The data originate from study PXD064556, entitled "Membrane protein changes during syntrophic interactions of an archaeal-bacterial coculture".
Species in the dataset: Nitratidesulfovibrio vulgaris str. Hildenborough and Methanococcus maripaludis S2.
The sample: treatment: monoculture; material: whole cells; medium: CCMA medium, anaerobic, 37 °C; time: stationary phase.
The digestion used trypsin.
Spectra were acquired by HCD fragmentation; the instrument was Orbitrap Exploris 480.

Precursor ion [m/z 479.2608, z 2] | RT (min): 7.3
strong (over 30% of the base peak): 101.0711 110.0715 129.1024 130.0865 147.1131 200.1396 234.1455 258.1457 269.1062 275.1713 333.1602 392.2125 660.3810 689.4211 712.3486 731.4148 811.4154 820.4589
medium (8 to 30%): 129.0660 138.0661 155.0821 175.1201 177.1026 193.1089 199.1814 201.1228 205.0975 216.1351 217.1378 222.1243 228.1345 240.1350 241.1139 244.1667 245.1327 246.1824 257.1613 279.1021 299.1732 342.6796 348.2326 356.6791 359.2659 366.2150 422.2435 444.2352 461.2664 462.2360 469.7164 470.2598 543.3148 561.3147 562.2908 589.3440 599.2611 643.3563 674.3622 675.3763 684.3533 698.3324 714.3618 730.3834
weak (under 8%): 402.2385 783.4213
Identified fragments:
147.11,y1
129.10,y1-H2O
110.07,imm(H)
689.42,y6
820.46,y7
130.09,y1-NH3
269.11,b2
712.35,b6
811.42,b7
599.26,b5
246.18,y2
470.26,parent-H2O²⁺
356.68,b6²⁺
684.35,a6
359.27,y3
543.31,y5-H2O
241.11,a2
783.42,a7
Top candidate: HMKSDIVK
Chance of being right: 90%
Chemical formula: C41H72N12O12S
Cleavages seen: 5 of 7
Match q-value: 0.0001
Organism: Methanococcus maripaludis
Residues whose order the peaks leave open: K3-D5